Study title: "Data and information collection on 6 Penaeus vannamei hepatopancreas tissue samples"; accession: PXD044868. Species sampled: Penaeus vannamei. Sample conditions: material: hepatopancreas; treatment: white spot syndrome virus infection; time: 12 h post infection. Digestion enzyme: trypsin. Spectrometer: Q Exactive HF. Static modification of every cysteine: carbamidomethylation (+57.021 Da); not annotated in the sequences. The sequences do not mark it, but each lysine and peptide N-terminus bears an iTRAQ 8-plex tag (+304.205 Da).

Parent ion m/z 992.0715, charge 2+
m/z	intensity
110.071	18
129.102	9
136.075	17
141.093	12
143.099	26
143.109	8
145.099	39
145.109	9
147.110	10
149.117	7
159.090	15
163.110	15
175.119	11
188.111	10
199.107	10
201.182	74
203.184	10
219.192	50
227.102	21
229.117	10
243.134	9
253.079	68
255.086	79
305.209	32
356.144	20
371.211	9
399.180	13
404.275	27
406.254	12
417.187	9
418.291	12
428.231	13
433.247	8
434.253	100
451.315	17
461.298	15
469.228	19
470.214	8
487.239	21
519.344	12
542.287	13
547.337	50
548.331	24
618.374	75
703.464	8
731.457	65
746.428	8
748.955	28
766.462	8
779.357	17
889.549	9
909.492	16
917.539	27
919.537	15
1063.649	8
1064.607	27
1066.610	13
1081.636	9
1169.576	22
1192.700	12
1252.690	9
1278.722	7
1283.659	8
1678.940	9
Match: EIALWFKPEEL - 0.99
Modified residues: only the fixed ones; Chemical formula: C81[13C]14H147N19[15N]2O24; Monoisotopic mass: 1982.1338 Da; Precursor error: -2.7 ppm; Intensity explained: 38%; Backbone bonds with an ion: 7 of 10; Neutral mass: 1982.128 Da; Stretches of unproven order: P8-L11
Fragment matches:
110.071	18	?
129.102	9	?
136.075	17	?
141.093	12	?
143.099	26	?
143.109	8	?
145.099	39	?
145.109	9	?
147.110	10	?
149.117	7	?
159.090	15	immonium W
163.110	15	?
175.119	11	?
188.111	10	?
199.107	10	?
201.182	74	?
203.184	10	?
219.192	50	?
227.102	21	?
229.117	10	?
243.134	9	y2-H2O
253.079	68	?
255.086	79	?
305.209	32	?
356.144	20	internal PEE
371.211	9	?
399.180	13	?
404.275	27	?
406.254	12	a1
417.187	9	?
418.291	12	?
428.231	13	?
433.247	8	?
434.253	100	b1
451.315	17	?
461.298	15	?
469.228	19	y4-H2O
470.214	8	?
487.239	21	y4
519.344	12	a2
542.287	13	?
547.337	50	b2
548.331	24	?
618.374	75	b3
703.464	8	a4
731.457	65	b4
746.428	8	?
748.955	28	b7++
766.462	8	?
779.357	17	?
889.549	9	?
909.492	16	?
917.539	27	b5
919.537	15	y5
1063.649	8	?
1064.607	27	b6
1066.610	13	y6
1081.636	9	?
1169.576	22	?
1192.700	12	?
1252.690	9	y7
1278.722	7	?
1283.659	8	?
1678.940	9	?